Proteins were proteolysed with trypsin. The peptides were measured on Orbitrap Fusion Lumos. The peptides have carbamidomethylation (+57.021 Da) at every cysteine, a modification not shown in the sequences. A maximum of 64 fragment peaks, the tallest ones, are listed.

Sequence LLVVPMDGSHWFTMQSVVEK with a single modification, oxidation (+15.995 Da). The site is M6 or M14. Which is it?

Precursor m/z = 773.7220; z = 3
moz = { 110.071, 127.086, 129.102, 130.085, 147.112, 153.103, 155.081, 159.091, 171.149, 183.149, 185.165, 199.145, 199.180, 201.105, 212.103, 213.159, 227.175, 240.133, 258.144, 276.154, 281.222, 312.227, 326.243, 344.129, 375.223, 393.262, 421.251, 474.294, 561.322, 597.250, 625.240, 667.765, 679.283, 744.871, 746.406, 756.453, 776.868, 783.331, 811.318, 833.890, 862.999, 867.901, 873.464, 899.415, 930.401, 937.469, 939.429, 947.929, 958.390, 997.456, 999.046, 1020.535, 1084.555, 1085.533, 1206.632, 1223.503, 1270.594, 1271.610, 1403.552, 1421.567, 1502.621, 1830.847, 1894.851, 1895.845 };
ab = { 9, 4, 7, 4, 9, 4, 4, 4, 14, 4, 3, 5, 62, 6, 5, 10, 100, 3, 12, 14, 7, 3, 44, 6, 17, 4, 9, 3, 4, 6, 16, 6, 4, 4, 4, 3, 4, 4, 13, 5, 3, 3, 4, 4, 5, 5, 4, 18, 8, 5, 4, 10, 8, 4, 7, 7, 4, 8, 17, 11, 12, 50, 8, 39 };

The modification is placed on M14, which gives LLVVPMDGSHWFTM(+15.99)QSVVEK. For y14++ at 833.890, y8 at 937.469 and y9 at 1084.555, M14 gives a match and placement on M6 gives none.

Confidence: 99%
Labelled peaks:
ion	m/z
y1	147.11
y2	276.15
y3	375.22
y4	474.29
y5	561.32
y8	937.47
y9	1084.56
y10	1270.59
y14++	833.89
y15++	899.42
y16	1894.85
y16++	947.93
y17++	997.46
b2	227.18
b3	326.24
y1-H2O	129.10
y1-NH3	130.09
y2-H2O	258.14
y8-CH4SO	873.46
y9-CH4SO	1020.54
y16-CH4SO	1830.85
y16-NH3++	939.43
a2	199.18
int VV-CO	171.15
int LV-CO	185.17
int VV	199.15
int LV	213.16
int LVV	312.23
int PMD	344.13
int PMDGSH	625.24
imm(H)	110.07
imm(W)	159.09